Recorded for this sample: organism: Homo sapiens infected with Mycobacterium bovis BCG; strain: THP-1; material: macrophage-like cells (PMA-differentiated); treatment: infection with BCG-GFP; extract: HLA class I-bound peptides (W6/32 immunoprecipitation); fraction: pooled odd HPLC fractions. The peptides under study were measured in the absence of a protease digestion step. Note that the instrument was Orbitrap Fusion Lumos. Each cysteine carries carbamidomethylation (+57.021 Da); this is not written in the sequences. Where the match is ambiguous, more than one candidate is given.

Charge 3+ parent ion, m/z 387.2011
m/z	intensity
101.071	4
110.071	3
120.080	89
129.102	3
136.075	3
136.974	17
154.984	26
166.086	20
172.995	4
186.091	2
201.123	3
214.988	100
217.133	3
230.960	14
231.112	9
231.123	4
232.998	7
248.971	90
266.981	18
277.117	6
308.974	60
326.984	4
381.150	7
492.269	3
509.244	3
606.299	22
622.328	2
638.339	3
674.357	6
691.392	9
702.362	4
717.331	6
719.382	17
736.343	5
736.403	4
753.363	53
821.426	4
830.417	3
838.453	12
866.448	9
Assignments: y1 +F = 166.086, b5 = 638.339, b6 +D = 753.363, b7 +L = 866.448, y2-17 = 277.117, b4-18 = 492.269, b6-17 = 736.343, a2 = 217.133, a7 = 838.453, internal HQD = 381.150, internal KHQD = 509.244, internal PKHQD = 606.299, internal PKHQDL = 719.382, Q immonium = 101.071, H immonium = 110.071, F immonium = 120.080
First choice: FPKHQDLQF - near certain, 99%
Formula: C55H78N14O14 | Theoretical neutral mass: 1158.5822 Da | Mass error: -0.6 ppm | Share of listed intensity explained: 39% | Bonds covered: 4 of 8 | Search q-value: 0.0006